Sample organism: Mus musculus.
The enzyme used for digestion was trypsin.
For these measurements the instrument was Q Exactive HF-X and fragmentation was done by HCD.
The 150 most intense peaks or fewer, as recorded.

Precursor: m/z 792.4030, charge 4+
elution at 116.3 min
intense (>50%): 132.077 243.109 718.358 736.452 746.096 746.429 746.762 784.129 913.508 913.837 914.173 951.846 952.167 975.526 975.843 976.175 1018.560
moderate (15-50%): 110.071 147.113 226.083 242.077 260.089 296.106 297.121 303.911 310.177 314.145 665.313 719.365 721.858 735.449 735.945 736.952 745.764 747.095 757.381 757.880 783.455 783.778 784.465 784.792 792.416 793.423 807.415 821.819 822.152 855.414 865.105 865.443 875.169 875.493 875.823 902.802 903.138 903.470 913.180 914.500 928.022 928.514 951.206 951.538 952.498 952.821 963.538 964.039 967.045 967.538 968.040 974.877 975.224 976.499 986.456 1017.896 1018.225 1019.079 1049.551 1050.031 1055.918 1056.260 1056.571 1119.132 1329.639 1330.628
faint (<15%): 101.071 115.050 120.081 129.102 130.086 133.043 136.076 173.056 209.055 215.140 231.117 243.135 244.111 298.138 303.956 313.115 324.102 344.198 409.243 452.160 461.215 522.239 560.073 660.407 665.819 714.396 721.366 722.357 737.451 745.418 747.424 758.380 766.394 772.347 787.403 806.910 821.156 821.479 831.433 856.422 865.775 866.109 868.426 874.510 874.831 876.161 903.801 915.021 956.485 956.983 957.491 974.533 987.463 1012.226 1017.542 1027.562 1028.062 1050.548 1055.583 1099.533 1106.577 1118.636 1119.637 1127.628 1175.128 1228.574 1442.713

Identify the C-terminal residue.
Lysine, written K.

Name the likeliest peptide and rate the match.
NQAFLTGSHISVADLVAITELMHPVSAGC[+57.0215]K, 90%

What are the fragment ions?
243.11 b2, 718.36 y7, 226.08 b2-NH3, 314.15 b3, 757.38 y14^2+, 855.41 y8, 903.47 y26^3+ M+2, 865.44 y25^3+ M+1, 865.11 y25^3+, 147.11 y1, 903.14 y26^3+ M+1, 986.46 y9, 1049.55 y20^2+, 757.88 y14^2+ M+1, 1329.64 y12, 902.80 y26^3+, 719.37 y7 M+1, 721.86 y13^2+, 807.42 y15^2+ M+1, 665.31 y12^2+, 297.12 b3-NH3, 110.07 imm H, 806.91 y15^2+, 865.78 y25^3+ M+2, 722.36 y13^2+ M+1, 956.49 y18^2+, 129.10 y1-H2O, 120.08 imm F, 665.82 y12^2+ M+1, 461.22 b4, 522.24 y5, 987.46 y9 M+1, 1228.57 y11, 758.38 y14^2+ M+2, 903.80 y26^3+ M+3, 130.09 y1-NH3, 101.07 imm Q, 1099.53 y10, 866.11 y25^3+ M+3, 244.11 b2 M+1, 721.37 b14^2+, 133.04 imm C(cam), 956.98 y18^2+ M+1, 856.42 y8 M+1, 957.49 y18^2+ M+2, 831.43 y24^3+, 1442.71 y13

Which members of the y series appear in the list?
y1, y5, y7, y8, y9, y10, y11, y12, y13, y14, y15, y18, y20, y24, y25 and y26.